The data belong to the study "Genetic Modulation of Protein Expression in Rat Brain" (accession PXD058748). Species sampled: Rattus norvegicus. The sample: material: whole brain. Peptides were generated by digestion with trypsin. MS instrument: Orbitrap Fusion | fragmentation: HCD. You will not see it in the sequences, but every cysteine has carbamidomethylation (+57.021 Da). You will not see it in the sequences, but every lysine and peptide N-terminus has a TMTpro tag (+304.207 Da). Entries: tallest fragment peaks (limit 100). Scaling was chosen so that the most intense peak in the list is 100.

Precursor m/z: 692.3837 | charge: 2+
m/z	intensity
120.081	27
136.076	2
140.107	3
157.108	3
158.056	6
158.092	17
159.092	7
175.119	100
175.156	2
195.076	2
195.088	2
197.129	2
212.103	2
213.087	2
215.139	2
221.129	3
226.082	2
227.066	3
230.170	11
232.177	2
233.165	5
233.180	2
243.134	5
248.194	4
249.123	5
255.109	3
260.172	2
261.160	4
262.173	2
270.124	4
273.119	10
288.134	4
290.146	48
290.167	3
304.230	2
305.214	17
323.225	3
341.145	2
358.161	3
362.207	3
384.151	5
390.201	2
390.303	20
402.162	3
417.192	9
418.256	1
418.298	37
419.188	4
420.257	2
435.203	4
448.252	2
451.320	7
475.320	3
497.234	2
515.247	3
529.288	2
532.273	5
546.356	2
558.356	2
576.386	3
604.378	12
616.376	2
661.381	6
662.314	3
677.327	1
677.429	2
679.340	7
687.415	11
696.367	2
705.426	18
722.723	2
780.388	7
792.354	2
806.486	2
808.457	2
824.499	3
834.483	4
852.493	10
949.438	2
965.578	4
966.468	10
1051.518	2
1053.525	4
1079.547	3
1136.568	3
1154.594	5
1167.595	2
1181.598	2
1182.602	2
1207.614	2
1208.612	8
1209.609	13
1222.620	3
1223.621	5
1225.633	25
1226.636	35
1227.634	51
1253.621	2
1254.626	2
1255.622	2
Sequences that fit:
  LWTFLEDR | 99%
Mods: only the fixed ones
Chemical formula: C59[13C]7H99N13[15N]2O17
Precursor mass error: +0.7 ppm
Matched intensity: 62%
Bonds covered: 7 of 7
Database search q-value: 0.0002
Annotated peaks: 120.081 [immonium F], 157.108 [y1-H2O], 158.092 [y1-NH3], 159.092 [immonium W], 175.119 [y1], 215.139 [internal-LE-CO], 221.129 [internal-TF-CO], 233.165 [internal-FL-CO], 243.134 [internal-LE], 249.123 [internal-TF], 261.160 [internal-FL], 270.124 [internal-WT-H2O], 273.119 [y2-NH3], 288.134 [internal-WT], 290.146 [y2], 305.214 [cleaved tag], 358.161 [internal-LED], 362.207 [internal-TFL], 390.201 [internal-FLE], 390.303 [a1], 402.162 [y3-NH3], 417.192 [internal-WTF-H2O], 418.298 [b1], 419.188 [y3], 435.203 [internal-WTF], 515.247 [y4-NH3], 532.273 [y4], 576.386 [a2], 604.378 [b2], 662.314 [y5-NH3], 677.429 [a3], 679.340 [y5], 687.415 [b3-H2O], 705.426 [b3], 780.388 [y6], 824.499 [a4], 834.483 [b4-H2O], 852.493 [b4], 949.438 [y7-NH3], 965.578 [b5], 966.468 [y7]